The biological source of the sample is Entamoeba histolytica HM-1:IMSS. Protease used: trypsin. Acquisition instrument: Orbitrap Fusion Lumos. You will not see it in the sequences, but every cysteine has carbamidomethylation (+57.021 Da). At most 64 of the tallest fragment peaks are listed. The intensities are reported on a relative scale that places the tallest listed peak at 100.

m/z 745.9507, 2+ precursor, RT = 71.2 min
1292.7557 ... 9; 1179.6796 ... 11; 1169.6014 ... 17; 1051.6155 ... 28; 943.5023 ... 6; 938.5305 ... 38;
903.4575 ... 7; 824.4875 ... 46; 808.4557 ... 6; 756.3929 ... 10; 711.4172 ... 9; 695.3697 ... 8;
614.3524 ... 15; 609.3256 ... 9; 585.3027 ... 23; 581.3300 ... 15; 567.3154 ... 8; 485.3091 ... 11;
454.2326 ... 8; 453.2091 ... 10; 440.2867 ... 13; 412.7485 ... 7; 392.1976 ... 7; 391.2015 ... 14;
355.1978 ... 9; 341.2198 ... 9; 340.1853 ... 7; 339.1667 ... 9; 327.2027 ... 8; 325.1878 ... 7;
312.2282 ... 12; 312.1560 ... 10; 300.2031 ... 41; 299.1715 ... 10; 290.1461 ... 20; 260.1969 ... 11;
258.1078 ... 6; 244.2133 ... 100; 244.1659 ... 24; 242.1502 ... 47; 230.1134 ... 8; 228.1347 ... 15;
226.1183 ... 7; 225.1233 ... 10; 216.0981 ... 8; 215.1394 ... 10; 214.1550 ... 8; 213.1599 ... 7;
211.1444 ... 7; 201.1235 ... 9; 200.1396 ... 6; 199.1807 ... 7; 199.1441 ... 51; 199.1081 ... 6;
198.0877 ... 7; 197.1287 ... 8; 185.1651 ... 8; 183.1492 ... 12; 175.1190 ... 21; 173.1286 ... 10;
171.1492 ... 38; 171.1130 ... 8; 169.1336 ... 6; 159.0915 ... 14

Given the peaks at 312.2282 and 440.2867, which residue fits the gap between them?
The two peaks differ by 128.0585; this matches glutamine (Q), residue mass 128.0586.

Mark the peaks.
171.1492 (a2); 199.1441 (b2); 244.1659 (y2); 312.2282 (b3); 325.1878 (internal INP); 340.1853 (internal PIE); 341.2198 (internal VLQ); 355.1978 (y3-NH3); 412.7485 (y7(2+)); 440.2867 (b4); 454.2326 (internal NPIE); 485.3091 (y4); 581.3300 (y10-H2O(2+)); 614.3524 (y5); 824.4875 (y7); 938.5305 (y8); 1051.6155 (y9); 1179.6796 (y10); 1292.7557 (y11)

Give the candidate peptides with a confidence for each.
VVLQINPIELQPK
How sure: 99%
Next best: -